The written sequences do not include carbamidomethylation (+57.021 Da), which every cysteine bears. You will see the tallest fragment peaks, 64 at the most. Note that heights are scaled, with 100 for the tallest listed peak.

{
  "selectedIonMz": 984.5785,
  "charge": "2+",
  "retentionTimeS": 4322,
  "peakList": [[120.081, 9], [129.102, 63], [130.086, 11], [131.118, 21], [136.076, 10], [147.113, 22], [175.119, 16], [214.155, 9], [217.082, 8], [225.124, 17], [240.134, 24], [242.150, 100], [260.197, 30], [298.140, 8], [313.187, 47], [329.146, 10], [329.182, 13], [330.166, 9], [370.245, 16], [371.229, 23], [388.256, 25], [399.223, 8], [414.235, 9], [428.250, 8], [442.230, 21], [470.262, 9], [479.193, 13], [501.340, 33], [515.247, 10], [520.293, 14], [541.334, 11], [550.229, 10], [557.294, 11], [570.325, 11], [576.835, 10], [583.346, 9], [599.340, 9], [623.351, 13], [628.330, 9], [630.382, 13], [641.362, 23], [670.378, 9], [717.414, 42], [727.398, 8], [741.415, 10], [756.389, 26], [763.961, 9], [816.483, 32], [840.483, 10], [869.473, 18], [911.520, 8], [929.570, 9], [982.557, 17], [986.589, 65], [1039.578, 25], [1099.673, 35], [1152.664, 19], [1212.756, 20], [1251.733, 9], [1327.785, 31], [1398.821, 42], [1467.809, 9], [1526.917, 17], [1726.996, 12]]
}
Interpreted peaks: y1 +K (147.113), y2 +L (260.197), y3 +Q (388.256), y4 +L (501.340), y5 +E (630.382), y6 +S (717.414), y7 +V (816.483), y8 +I (929.570), y9 +G (986.589), y10 +L (1099.673), y11 +L (1212.756), y12 +D (1327.785), y13 +A (1398.821), y14 +K (1526.917), y14++ (763.961), y16 +AE (1726.996), b2 +LQ (242.150), b3 +A (313.187), b4 +E (442.230), b5 +K (570.325), b6 +A (641.362), b7 +D (756.389), b8 +L (869.473), b9 +L (982.557), b10 +G (1039.578), b10++ (520.293), b11 +I (1152.664), b11++ (576.835), b12 +V (1251.733), b14 +SE (1467.809), b17++ +LQL (911.520), y1-H2O (129.102), y1-NH3 (130.086), y3-H2O (370.245), y3-NH3 (371.229), y10-H2O++ (541.334), b2-NH3 (225.124), b6-H2O (623.351), a2 (214.155), a4 (414.235), SE internal (217.082), QAE internal (329.146), AEK internal (329.182), SEL internal (330.166), DLLG internal (399.223), KADL internal (428.250)
Putative peptide: LQAEKADLLGIVSELQLK - 0.99
Formula: C88H154N22O28 | Monoisotopic mass: 1967.1303 Da | Precursor error: +6.2 ppm | Matched intensity: 83% | Bond coverage: 16 of 17 | Protein: Optineurin (OPTN, Q96CV9) | Organism: Homo sapiens | Neutral mass: 1967.142 Da

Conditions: In terms of species, the sample is from Homo sapiens. The sample: clinical group: histologically normal; time: adult; material: natural killer cells; extract: basic reversed-phase peptide fractionation; method: basic reversed-phase fractionation, LTQ Orbitrap Elite; fraction: 26. Proteolysis was carried out with trypsin. Fragmentation used: HCD.